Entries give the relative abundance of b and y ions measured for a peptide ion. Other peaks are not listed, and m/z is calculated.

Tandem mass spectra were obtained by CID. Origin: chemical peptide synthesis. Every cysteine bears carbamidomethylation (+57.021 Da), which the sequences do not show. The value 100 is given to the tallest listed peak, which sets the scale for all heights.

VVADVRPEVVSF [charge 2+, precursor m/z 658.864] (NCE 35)
199.144, 3 (b2+); 253.118, 38 (y2+); 270.181, 2 (b3+); 352.187, 11 (y3+); 385.208, 6 (b4+)
433.740, 2 (b8++); 483.274, 13 (b9++); 484.277, 6 (b5+); 532.809, 28 (b10++); 559.796, 5 (y10++)
576.325, 66 (b11++); 609.330, 1 (y11++); 640.378, 33 (b6+); 677.350, 19 (y6+); 833.452, 16 (y7+)
866.473, 9 (b8+); 932.520, 8 (y8+); 965.541, 47 (b9+); 1047.547, 6 (y9+); 1064.610, 100 (b10+)
1118.584, 25 (y10+); 1151.642, 7 (b11+)

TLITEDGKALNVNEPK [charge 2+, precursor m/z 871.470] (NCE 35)
244.166, 4 (y2+); 328.223, 8 (b3+); 373.208, 16 (y3+); 429.271, 8 (b4+); 442.745, 1 (y8++)
465.251, 2 (b9++); 487.251, 19 (y4+); 535.304, 8 (y10++); 558.313, 9 (b5+); 578.814, 2 (b11++)
586.320, 19 (y5+); 592.817, 5 (y11++); 628.348, 4 (b12++); 657.338, 8 (y12++); 673.340, 16 (b6+)
685.370, 4 (b13++); 700.362, 51 (y6+); 707.862, 76 (y13++); 730.362, 5 (b7+); 749.891, 10 (b14++)
764.404, 100 (y14++); 798.417, 5 (b15++); 813.446, 40 (y7+); 820.946, 11 (y15++); 858.457, 18 (b8+)
884.484, 69 (y8+); 929.494, 27 (b9+); 1012.579, 18 (y9+); 1042.578, 31 (b10+); 1069.600, 85 (y10+)
1156.621, 11 (b11+); 1184.627, 56 (y11+); 1255.689, 19 (b12+); 1313.670, 21 (y12+); 1369.732, 49 (b13+)
1414.717, 31 (y13+); 1498.775, 67 (b14+); 1527.801, 5 (y14+); 1595.828, 6 (b15+)

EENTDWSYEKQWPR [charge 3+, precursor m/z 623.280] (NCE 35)
272.172, 4 (y2+); 357.706, 4 (y5++); 422.227, 4 (y6++); 458.251, 7 (y3+); 503.759, 11 (y7++)
547.275, 30 (y8++); 640.315, 63 (y9++); 641.765, 15 (b10++); 697.828, 100 (y10++); 748.352, 33 (y11++)
805.373, 30 (y12++)

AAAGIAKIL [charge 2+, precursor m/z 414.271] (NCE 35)
132.102, 21 (y1+); 143.081, 17 (b2+); 214.119, 14 (b3+); 245.186, 22 (y2+); 271.140, 11 (b4+)
279.205, 2 (y5++); 292.182, 3 (b7++); 343.234, 40 (y7++); 348.724, 11 (b8++); 373.281, 13 (y3+)
378.753, 4 (y8++); 384.224, 67 (b5+); 444.318, 97 (y4+); 455.261, 14 (b6+); 557.402, 17 (y5+)
583.356, 34 (b7+); 614.424, 39 (y6+); 685.461, 56 (y7+); 696.440, 100 (b8+)

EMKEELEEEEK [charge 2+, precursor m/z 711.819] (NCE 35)
518.228, 12 (b4+); 534.241, 38 (y4+); 581.777, 38 (y9++); 647.271, 100 (b5+); 663.283, 25 (y5+)
776.367, 38 (y6+); 905.410, 38 (y7+); 1034.452, 50 (y8+)

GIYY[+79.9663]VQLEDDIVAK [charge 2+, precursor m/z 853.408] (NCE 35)
317.218, 12 (y3+); 334.176, 9 (b3+); 395.203, 2 (y7++); 430.302, 9 (y4+); 451.745, 1 (y8++)
515.774, 2 (y9++); 545.329, 15 (y5+); 565.309, 3 (y10++); 577.206, 34 (b4+); 660.356, 56 (y6+)
676.274, 45 (b5+); 686.823, 4 (y11++); 768.355, 87 (y12++); 789.399, 100 (y7+); 804.333, 82 (b6+)
902.483, 76 (y8+); 917.417, 55 (b7+); 1030.542, 61 (y9+); 1046.459, 33 (b8+); 1129.610, 33 (y10+)
1161.486, 8 (b9+); 1276.513, 9 (b10+); 1372.640, 16 (y11+); 1389.597, 22 (b11+); 1488.666, 23 (b12+)
1535.703, 3 (y12+); 1559.703, 10 (b13+)

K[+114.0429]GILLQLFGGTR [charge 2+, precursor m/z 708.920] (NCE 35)
276.167, 3 (y2+); 300.167, 13 (b2+); 333.188, 7 (y3+); 389.714, 3 (y7++); 390.210, 42 (y4+)
413.251, 63 (b3+); 440.784, 3 (b7++); 446.256, 2 (y8++); 514.319, 11 (b8++); 526.335, 63 (b4+)
537.278, 85 (y5+); 559.340, 5 (y10++); 571.340, 11 (b10++); 587.851, 5 (y11++); 621.864, 4 (b11++)
639.419, 56 (b5+); 650.362, 54 (y6+); 767.477, 32 (b6+); 778.421, 98 (y7+); 880.561, 42 (b7+)
891.505, 99 (y8+); 1004.589, 100 (y9+); 1027.630, 44 (b8+); 1084.651, 8 (b9+); 1117.673, 23 (y10+)
1141.673, 7 (b10+); 1174.694, 12 (y11+); 1242.720, 5 (b11+)

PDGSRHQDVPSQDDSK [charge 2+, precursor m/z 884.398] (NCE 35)
349.172, 4 (y3+); 513.242, 4 (b5+); 545.257, 2 (b10++); 592.257, 1 (y5+); 650.300, 2 (b6+)
679.289, 5 (y6+); 710.316, 8 (b13++); 767.829, 58 (b14++); 776.342, 72 (y7+); 778.359, 87 (b7+)
811.346, 6 (b15++); 835.872, 11 (y15++); 875.411, 100 (y8+); 893.386, 54 (b8+); 990.437, 3 (y9+)
992.454, 63 (b9+); 1089.507, 2 (b10+); 1118.496, 1 (y10+); 1176.539, 3 (b11+); 1255.555, 2 (y11+)
1304.598, 2 (b12+); 1419.625, 8 (b13+); 1534.652, 9 (b14+)

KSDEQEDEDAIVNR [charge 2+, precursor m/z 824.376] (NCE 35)
289.162, 8 (y2+); 331.161, 8 (b3+); 388.230, 22 (y3+); 460.204, 7 (b4+); 501.314, 13 (y4+)
572.352, 100 (y5+); 588.262, 4 (b5+); 687.378, 25 (y6+); 717.305, 10 (b6+); 760.329, 3 (y13++)
816.421, 64 (y7+); 832.332, 15 (b7+); 931.448, 44 (y8+); 961.375, 8 (b8+); 1060.491, 37 (y9+)
1076.401, 57 (b9+); 1147.439, 9 (b10+); 1188.549, 25 (y10+); 1260.523, 18 (b11+); 1317.592, 24 (y11+)
1359.591, 9 (b12+); 1432.619, 16 (y12+); 1473.634, 5 (b13+); 1519.651, 30 (y13+)